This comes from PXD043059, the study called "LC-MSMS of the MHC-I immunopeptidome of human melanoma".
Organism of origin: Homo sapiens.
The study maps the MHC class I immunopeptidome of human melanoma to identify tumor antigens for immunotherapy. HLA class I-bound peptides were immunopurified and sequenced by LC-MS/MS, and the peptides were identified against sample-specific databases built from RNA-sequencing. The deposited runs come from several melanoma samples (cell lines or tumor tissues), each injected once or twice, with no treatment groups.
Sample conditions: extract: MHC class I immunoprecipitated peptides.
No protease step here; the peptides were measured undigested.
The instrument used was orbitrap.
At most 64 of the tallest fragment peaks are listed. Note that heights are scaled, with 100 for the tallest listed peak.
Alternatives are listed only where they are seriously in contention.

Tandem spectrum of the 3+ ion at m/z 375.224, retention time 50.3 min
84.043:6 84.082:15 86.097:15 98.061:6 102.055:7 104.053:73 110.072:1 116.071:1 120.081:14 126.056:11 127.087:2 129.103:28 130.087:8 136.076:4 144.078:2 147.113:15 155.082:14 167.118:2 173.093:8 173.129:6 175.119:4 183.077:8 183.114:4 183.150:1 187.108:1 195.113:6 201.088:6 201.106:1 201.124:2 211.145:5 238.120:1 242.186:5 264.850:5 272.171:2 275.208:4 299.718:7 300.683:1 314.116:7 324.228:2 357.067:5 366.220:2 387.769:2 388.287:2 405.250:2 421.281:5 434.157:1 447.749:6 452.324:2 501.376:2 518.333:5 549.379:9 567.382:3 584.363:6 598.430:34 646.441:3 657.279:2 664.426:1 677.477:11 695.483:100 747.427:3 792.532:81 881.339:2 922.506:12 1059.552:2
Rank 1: EAMPPPLLKK, probability 99%
Intensity explained: 77% | Source protein: E3 ubiquitin-protein ligase DZIP3 (DZIP3, Q86Y13) | Protein's organism: Homo sapiens | Precursor neutral mass: 1122.650 Da
Peak assignments: y6 = 695.483; y7 = 792.532; imm(M) = 104.053; y5 = 598.430; y1-H2O = 129.103; y1 = 147.113; imm(K-NH3) = 84.082; imm(L/I) = 86.097; internal PPLLK = 549.379; b2-H2O = 183.077; y1-NH3 = 130.087; a2 = 173.093; b3-H2O = 314.116; y5++ = 299.718; a1 = 102.055; imm(E-H2O) = 84.043; b2 = 201.088; internal PP = 195.113; y7+++ = 264.850; internal PL = 211.145; internal PPLL = 421.281; internal PPPLL = 518.333; internal LK = 242.186; y2 = 275.208; internal PLL = 324.228; internal PLLK = 452.324; y4 = 501.376; internal PP-CO = 167.118; internal PPPL = 405.250; internal PL-CO = 183.150